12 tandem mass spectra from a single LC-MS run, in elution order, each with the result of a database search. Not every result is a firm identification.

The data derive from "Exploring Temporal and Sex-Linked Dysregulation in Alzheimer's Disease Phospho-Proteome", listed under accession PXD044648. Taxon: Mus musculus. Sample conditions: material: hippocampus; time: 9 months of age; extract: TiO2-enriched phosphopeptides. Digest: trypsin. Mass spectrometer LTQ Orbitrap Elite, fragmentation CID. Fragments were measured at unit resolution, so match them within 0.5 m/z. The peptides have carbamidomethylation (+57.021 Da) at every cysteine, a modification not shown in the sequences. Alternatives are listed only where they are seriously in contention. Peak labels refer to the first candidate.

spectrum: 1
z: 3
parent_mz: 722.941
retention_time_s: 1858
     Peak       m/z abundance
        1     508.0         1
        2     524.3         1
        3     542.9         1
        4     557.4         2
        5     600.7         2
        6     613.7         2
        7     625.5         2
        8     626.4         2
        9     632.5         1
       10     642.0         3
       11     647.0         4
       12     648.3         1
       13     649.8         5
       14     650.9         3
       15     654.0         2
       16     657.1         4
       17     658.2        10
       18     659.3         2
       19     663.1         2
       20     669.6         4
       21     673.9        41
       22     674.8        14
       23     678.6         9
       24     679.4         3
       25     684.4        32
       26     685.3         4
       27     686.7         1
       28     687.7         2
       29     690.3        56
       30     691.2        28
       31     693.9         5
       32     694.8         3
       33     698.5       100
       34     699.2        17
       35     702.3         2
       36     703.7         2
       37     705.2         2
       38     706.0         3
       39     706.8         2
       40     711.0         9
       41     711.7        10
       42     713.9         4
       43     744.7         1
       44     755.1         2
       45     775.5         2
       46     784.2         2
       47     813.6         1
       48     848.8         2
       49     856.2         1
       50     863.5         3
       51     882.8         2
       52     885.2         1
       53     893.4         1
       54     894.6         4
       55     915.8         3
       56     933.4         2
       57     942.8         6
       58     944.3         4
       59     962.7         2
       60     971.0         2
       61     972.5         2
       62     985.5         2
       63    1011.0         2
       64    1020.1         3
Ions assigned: 698.5 = b12++, 690.3 = precursor-H3PO4+++, 713.9 = y11++, 1020.1 = y17++
Shortlist:
* KDDSHSAEDS(+79.97)EDEKDDHK	more likely than not
* KDDS(+79.97)HSAEDSEDEKDDHK	less likely
* KDDSHS(+79.97)AEDSEDEKDDHK	less likely

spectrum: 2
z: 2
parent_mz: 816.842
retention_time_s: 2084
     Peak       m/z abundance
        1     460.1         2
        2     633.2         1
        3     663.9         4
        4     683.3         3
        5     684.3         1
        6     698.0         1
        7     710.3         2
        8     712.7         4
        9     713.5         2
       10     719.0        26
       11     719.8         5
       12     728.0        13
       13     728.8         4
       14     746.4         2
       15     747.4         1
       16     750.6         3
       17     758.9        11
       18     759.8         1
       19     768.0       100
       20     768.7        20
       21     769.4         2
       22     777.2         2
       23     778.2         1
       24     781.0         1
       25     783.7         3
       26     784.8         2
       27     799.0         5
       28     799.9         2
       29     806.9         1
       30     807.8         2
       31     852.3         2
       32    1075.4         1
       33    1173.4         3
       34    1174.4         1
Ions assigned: 768.0 = precursor-H3PO4++, 712.7 = y13++, 663.9 = y13-H3PO4++, 1173.4 = y10, 683.3 = b8-H3PO4, 852.3 = y7, 1174.4 = y10 iso1, 684.3 = b8-H3PO4 iso1, 1075.4 = y10-H3PO4
Shortlist:
* AHGGHPGS(+79.97)PRGSLS(+79.97)R	about even
* AHGGHPGS(+79.97)PRGS(+79.97)LSR	about even

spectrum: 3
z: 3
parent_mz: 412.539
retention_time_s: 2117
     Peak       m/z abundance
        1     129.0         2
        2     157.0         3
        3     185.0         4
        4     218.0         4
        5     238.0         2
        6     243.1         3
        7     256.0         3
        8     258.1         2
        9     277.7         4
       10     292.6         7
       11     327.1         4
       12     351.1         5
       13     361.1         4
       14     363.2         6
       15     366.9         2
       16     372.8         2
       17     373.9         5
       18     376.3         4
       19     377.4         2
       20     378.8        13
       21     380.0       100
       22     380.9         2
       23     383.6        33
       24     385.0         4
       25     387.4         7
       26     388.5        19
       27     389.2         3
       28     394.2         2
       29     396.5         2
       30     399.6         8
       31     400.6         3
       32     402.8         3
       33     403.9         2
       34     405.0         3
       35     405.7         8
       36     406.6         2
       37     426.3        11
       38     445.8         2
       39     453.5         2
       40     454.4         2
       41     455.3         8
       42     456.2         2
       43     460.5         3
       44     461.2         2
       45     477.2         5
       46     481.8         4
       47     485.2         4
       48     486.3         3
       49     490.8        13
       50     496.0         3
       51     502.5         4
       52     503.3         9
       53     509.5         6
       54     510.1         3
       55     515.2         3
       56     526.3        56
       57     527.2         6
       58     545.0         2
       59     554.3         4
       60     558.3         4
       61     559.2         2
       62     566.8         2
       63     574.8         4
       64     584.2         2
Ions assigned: 380.0 = precursor-H3PO4+++, 526.3 = y10++, 383.6 = y11+++, 490.8 = y9++, 426.3 = b5, 405.7 = y7++, 185.0 = b2, 554.3 = b6, 327.1 = b4, 515.2 = y5
Shortlist:
* SPAAVKS(+79.97)PAEAK	highly likely

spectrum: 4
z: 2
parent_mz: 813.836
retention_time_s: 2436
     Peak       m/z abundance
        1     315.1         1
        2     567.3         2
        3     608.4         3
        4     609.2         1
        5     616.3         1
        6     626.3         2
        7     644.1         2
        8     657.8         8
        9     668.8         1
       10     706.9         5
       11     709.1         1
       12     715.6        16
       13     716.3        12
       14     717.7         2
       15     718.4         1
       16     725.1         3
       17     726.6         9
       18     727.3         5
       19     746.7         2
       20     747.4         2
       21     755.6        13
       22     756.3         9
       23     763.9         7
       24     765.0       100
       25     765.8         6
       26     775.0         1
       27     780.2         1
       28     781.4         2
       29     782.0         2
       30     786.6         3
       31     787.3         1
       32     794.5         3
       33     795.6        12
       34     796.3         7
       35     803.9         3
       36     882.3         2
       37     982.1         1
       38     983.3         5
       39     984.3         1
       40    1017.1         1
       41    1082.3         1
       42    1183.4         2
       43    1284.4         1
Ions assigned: 765.0 = precursor-H3PO4++, 715.6 = y6, 706.9 = y12++, 983.3 = y8-NH3, 608.4 = b12-H3PO4++, 984.3 = y8-NH3 iso1
Shortlist:
* TLT(+79.97)SGSRESNISS(+79.97)K	about even
* TLT(+79.97)SGSRESNIS(+79.97)SK	less likely
* TLT(+79.97)SGSRES(+79.97)NISSK	less likely

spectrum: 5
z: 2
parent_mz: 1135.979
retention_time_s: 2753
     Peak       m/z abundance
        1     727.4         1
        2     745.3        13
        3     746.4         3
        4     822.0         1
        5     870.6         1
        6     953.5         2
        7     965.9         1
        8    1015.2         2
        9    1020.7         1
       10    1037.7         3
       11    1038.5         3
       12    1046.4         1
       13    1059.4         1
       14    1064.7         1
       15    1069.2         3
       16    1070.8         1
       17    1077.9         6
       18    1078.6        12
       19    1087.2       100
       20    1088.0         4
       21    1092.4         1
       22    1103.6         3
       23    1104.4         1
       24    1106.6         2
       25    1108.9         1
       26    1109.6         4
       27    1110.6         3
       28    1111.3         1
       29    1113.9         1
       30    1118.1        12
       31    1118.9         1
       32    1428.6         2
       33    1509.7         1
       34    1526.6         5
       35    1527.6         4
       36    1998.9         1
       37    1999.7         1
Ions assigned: 1087.2 = precursor-H3PO4++, 745.3 = y7, 1526.6 = b15, 1109.6 = y10-H2O, 1527.6 = b15 iso1, 746.4 = y7 iso1, 1428.6 = b15-H3PO4, 1998.9 = b21-H3PO4, 1046.4 = b12-H3PO4, 1999.7 = b21-H3PO4 iso1
Shortlist:
* (+42.01)-AESGGSSGSSQS(+79.97)PERPSSLADR	about even
* (+42.01)-AESGGSSGSS(+79.97)QSPERPSSLADR	less likely
* (+42.01)-AESGGSS(+79.97)GSSQSPERPSSLADR	less likely
* (+42.01)-AESGGSSGS(+79.97)SQSPERPSSLADR	less likely

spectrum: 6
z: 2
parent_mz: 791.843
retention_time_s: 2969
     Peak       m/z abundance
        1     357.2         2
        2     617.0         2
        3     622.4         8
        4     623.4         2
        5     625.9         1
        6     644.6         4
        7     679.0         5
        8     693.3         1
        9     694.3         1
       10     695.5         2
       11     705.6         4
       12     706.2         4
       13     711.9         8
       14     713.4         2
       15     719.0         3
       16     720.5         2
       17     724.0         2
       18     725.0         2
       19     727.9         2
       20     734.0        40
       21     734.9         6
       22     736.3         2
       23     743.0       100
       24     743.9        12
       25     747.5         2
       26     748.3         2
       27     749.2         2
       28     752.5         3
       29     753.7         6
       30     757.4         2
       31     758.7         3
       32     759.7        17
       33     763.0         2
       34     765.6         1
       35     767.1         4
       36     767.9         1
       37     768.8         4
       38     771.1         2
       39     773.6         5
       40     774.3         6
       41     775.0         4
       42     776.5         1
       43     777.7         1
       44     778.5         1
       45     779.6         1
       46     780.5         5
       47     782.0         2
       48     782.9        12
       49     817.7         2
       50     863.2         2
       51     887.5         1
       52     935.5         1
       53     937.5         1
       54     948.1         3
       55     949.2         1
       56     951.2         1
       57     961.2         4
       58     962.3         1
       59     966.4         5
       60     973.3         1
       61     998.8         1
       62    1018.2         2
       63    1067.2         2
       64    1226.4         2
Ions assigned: 743.0 = precursor-H3PO4++, 782.9 = precursor-H2O++, 622.4 = y5, 961.2 = b8, 623.4 = y5 iso1, 720.5 = y6-NH3, 748.3 = b7-H3PO4, 962.3 = b8 iso1
Shortlist:
* SFES(+79.97)DAEDHKPLK	about even
* S(+79.97)FESDAEDHKPLK	about even

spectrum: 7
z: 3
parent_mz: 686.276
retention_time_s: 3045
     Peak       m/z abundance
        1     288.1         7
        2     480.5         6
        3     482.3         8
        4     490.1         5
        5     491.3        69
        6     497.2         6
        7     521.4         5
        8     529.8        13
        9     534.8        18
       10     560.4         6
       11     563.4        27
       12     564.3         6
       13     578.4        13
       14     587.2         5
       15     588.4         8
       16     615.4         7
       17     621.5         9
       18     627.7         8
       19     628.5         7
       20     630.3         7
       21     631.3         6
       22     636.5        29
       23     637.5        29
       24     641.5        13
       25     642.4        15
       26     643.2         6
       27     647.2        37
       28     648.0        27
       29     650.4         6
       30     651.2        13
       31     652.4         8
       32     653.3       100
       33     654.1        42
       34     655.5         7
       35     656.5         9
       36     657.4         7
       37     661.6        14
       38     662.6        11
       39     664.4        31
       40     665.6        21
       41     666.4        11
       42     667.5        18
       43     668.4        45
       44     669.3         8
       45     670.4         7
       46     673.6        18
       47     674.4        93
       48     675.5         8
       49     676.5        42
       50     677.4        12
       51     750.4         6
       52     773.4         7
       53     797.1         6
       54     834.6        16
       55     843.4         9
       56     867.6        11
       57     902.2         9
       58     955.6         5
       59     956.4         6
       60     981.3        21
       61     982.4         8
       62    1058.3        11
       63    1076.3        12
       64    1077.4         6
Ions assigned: 653.3 = precursor-H3PO4+++, 491.3 = y9++, 981.3 = y9, 534.8 = y10++, 578.4 = y11++ or b10-H2O++, 1076.3 = b9, 902.2 = b7, 982.4 = y9 iso1, 482.3 = y9-H2O++, 630.3 = y6, 773.4 = b6, 750.4 = y14++, 1077.4 = b9 iso1, 587.2 = b10++
Shortlist:
* KDS(+79.97)FSQESSPSS(+79.97)PSDLAK	about even
* KDSFS(+79.97)QESSPSS(+79.97)PSDLAK	less likely
* KDS(+79.97)FSQESSPSSPS(+79.97)DLAK	less likely
* KDS(+79.97)FSQESSPS(+79.97)SPSDLAK	less likely

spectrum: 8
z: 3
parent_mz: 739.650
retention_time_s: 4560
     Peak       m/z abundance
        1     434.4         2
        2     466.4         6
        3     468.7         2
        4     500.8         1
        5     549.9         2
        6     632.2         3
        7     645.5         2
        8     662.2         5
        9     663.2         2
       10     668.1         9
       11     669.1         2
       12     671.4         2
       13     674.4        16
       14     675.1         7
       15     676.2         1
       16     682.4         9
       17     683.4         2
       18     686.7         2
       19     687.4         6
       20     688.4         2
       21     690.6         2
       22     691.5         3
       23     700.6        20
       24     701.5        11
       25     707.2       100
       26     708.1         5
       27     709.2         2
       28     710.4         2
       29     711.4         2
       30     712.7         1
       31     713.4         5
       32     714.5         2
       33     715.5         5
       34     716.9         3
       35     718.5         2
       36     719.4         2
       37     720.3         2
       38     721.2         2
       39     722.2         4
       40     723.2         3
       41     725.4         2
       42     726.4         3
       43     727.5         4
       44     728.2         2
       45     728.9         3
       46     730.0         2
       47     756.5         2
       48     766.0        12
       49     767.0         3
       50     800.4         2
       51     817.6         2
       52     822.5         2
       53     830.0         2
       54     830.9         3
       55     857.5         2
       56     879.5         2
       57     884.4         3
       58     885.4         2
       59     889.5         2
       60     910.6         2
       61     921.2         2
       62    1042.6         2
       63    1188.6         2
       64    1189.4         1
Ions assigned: 707.2 = precursor-H3PO4+++, 766.0 = y13++, 682.4 = y12++, 466.4 = y8++, 687.4 = b6, 716.9 = y13-H3PO4++, 688.4 = b6 iso1, 549.9 = y9++, 822.5 = y14++, 1188.6 = b11-H3PO4, 1189.4 = b11-H3PO4 iso1
Shortlist:
* SPFEIIS(+79.97)PPAS(+79.97)PPEM(+15.99)TGQR	highly likely
* SPFEIIS(+79.97)PPASPPEM(+15.99)T(+79.97)GQR	less likely

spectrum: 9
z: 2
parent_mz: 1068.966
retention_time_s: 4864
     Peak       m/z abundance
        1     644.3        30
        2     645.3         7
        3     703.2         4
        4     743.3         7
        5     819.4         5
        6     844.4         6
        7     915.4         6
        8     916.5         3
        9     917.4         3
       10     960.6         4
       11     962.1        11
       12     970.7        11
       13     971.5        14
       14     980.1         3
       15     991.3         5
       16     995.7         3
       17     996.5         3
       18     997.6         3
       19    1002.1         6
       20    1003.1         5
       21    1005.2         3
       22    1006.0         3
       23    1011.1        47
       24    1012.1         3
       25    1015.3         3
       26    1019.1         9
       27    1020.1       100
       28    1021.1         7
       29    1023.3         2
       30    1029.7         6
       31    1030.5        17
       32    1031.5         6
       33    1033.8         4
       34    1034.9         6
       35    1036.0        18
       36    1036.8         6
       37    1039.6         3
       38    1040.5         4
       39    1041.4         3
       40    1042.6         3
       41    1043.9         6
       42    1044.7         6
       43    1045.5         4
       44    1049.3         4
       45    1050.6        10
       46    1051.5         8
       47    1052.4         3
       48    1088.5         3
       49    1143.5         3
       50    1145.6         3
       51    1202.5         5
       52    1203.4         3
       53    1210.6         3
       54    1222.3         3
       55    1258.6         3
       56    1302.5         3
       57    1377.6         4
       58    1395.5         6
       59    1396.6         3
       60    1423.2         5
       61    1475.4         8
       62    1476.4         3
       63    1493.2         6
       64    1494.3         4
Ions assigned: 1020.1 = precursor-H3PO4++, 644.3 = y5, 1475.4 = b13-H2O, 743.3 = y6, 645.3 = y5 iso1, 915.4 = y8, 844.4 = y7, 1395.5 = b13-H3PO4, 1143.5 = y10, 1258.6 = y11, 1396.6 = b13-H3PO4 iso1, 916.5 = y8 iso1, 1222.3 = b10
Shortlist:
* KS(+79.97)S(+79.97)TVSEDVEATVPMLQR	less likely
* KSS(+79.97)TVS(+79.97)EDVEATVPMLQR	less likely
* KS(+79.97)STVS(+79.97)EDVEATVPMLQR	less likely
* KS(+79.97)ST(+79.97)VSEDVEATVPMLQR	less likely

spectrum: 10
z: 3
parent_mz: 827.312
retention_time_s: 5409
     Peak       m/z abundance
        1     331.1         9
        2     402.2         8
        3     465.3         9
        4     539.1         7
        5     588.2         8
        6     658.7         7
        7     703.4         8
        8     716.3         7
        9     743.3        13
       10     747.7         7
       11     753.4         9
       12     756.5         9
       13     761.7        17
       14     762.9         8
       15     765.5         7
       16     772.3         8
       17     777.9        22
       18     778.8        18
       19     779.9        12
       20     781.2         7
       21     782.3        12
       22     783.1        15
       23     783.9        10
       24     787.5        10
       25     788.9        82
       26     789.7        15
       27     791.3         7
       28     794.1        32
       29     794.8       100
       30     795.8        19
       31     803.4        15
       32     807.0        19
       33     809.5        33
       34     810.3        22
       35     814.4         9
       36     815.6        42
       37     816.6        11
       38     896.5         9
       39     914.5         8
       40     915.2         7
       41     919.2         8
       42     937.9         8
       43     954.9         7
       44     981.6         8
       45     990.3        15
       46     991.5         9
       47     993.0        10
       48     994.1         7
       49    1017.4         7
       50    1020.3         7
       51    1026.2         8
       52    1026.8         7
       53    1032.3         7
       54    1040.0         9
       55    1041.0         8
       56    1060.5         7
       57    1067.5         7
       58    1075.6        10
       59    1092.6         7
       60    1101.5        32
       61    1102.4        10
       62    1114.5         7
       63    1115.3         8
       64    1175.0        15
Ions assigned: 794.8 = precursor-H3PO4+++, 1075.6 = b19++, 331.1 = y3, 465.3 = b4-H3PO4, 1040.0 = b18++, 814.4 = y8-H2O, 772.3 = b13-H2O++, 703.4 = y7, 588.2 = y6, 919.2 = y9, 402.2 = y4, 937.9 = b16-H2O++, 1032.3 = b9-H3PO4, 539.1 = y11++, 1020.3 = y10, 1060.5 = y11-NH3
Shortlist:
* S(+79.97)FFTDGS(+79.97)LDSWGTSEDADAPSK	less likely
* SFFT(+79.97)DGS(+79.97)LDSWGTSEDADAPSK	less likely
* S(+79.97)FFT(+79.97)DGSLDSWGTSEDADAPSK	less likely
* SFFTDGS(+79.97)LDS(+79.97)WGTSEDADAPSK	less likely

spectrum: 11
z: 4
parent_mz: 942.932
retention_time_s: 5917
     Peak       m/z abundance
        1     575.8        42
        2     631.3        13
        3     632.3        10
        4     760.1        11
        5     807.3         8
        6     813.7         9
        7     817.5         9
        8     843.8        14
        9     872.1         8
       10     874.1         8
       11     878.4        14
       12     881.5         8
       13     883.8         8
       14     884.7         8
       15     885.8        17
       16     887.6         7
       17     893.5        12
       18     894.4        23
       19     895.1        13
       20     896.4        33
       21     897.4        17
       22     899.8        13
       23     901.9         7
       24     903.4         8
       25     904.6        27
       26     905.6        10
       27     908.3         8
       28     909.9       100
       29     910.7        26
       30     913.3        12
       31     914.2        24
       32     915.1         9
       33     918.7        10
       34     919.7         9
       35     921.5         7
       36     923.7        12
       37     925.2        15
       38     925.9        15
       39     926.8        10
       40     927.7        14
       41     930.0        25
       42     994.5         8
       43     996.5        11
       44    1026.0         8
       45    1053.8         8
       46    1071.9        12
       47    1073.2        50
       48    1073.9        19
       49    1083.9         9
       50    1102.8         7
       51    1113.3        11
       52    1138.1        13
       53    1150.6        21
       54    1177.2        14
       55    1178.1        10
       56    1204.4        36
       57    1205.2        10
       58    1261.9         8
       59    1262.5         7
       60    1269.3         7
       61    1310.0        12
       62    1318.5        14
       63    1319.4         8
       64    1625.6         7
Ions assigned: 1073.2 = y21++, 575.8 = y10++, 1204.4 = b11, 896.4 = b9-H3PO4, 1150.6 = y10, 897.4 = b9-H3PO4 iso1, 925.9 = b18-H3PO4++ or b17++, 1310.0 = b26++ or b27-H3PO4++, 918.7 = precursor-H3PO4++++, 1205.2 = b11 iso1, 881.5 = b8, 994.5 = b9, 1102.8 = b20++
Shortlist:
* EGS(+79.97)LGDELLPLGYAEPEPQEGASAGAPSPTLELAS(+79.97)R	about even
* EGS(+79.97)LGDELLPLGYAEPEPQEGASAGAPS(+79.97)PTLELASR	less likely

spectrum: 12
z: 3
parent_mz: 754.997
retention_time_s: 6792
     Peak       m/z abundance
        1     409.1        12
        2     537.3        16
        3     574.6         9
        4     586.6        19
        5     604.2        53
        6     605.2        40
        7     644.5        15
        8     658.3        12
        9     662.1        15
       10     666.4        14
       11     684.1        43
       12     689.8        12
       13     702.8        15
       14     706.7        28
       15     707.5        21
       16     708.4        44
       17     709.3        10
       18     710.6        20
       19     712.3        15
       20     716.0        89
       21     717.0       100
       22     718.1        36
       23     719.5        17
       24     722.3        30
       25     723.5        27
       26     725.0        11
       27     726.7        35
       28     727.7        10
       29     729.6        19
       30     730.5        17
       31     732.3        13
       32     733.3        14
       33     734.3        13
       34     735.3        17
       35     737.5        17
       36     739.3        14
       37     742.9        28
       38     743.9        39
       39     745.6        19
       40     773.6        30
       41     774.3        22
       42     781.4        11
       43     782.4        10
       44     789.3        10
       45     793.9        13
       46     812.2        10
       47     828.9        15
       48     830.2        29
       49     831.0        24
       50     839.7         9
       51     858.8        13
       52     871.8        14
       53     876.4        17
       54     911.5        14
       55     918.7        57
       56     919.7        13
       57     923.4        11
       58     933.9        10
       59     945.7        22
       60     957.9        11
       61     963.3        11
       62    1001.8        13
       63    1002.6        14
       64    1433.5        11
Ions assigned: 604.2 = y6, 708.4 = y13++, 722.3 = precursor-H3PO4+++, 773.6 = b13++, 830.2 = y8 or b14++, 537.3 = y10++, 644.5 = y12++, 858.8 = b15++, 1001.8 = b18++, 725.0 = b13-H3PO4++, 781.4 = b14-H3PO4++, 1433.5 = b12
Shortlist:
* S(+79.97)SSS(+79.97)PELQTLQDILGDLGDK	less likely
* SSS(+79.97)S(+79.97)PELQTLQDILGDLGDK	less likely
* SS(+79.97)SS(+79.97)PELQTLQDILGDLGDK	less likely
* S(+79.97)SS(+79.97)SPELQTLQDILGDLGDK	less likely